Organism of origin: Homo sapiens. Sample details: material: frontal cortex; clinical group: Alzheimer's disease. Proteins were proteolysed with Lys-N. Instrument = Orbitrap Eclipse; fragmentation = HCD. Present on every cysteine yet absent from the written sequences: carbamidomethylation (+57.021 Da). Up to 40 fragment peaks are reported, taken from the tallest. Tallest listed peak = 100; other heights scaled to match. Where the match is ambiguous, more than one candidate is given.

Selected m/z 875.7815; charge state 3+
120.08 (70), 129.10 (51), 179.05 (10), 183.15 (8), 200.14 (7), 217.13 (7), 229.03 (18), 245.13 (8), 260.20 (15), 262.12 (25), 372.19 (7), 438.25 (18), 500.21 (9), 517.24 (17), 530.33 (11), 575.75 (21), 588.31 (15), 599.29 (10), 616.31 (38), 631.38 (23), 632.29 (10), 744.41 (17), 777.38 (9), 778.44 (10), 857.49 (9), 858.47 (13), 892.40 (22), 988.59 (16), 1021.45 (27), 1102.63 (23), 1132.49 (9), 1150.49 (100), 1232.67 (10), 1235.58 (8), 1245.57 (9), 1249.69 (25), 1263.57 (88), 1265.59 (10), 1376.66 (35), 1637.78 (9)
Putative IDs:
#1 KFVESDADEELLFNIPFTGNVKL [0.99]
Molecular formula: C121H185N27O38
Theoretical neutral mass: 2624.3374 Da
Precursor error: -5.6 ppm
Matched intensity: 82%
Backbone bonds with an ion: 13 of 22
Organism: Homo sapiens
Observed mass: 2624.323 Da
Residues the ladder does not order: K1-A7, G19-V21, K22-L23
Marked peaks:
120.08 imm F
217.13 internal PF-CO
245.13 internal PF
260.20 y2
262.12 internal FN
372.19 internal TGNV
438.25 y8++
517.24 internal PFTGN
530.33 y5
575.75 b10++
616.31 internal PFTGNV
631.38 y6
632.29 b11++
777.38 b7
778.44 y7
857.49 y8-H2O
858.47 y8-NH3
892.40 b8
988.59 y9
1021.45 b9
1102.63 y10
1132.49 b10-H2O
1150.49 b10
1232.67 y11-NH3
1235.58 a11
1245.57 b11-H2O
1249.69 y11
1263.57 b11
1376.66 b12
1637.78 b14